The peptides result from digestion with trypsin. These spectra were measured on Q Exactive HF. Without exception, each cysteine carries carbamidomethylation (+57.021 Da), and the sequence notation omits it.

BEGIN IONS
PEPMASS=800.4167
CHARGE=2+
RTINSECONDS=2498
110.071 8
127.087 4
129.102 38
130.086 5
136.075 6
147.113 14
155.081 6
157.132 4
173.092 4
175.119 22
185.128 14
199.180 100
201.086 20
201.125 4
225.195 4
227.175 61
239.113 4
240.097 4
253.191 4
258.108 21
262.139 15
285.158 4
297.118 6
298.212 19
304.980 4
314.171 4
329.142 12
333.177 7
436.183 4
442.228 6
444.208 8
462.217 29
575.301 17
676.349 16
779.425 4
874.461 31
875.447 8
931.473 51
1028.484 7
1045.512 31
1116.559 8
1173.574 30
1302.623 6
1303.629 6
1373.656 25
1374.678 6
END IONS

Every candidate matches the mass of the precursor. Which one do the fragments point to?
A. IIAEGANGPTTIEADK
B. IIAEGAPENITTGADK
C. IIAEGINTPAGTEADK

(A)
The b and y ions that match come to 15 for A, 10 for B and 10 for C.

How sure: very high
Labelled peaks: 199.180 [a2], 227.175 [b2], 931.473 [y9], 129.102 [y1-H2O], 874.461 [y8], 1045.512 [y10], 1173.574 [y12], 462.217 [y4], 1373.656 [y14], 258.108 [internal AEG], 201.086 [internal AE], 298.212 [b3], 575.301 [y5], 676.349 [y6], 262.139 [y2], 185.128 [internal IA], 147.113 [y1], 444.208 [y4-H2O], 1116.559 [y11], 333.177 [y3], 1028.484 [y10-NH3], 155.081 [internal GP], 1303.629 [y13 M+1], 1302.623 [y13], 130.086 [y1-NH3], 127.087 [internal GP-CO], 157.132 [internal IA-CO], 314.171 [internal IAE], 173.092 [internal AE-CO], 240.097 [internal AEG-H2O]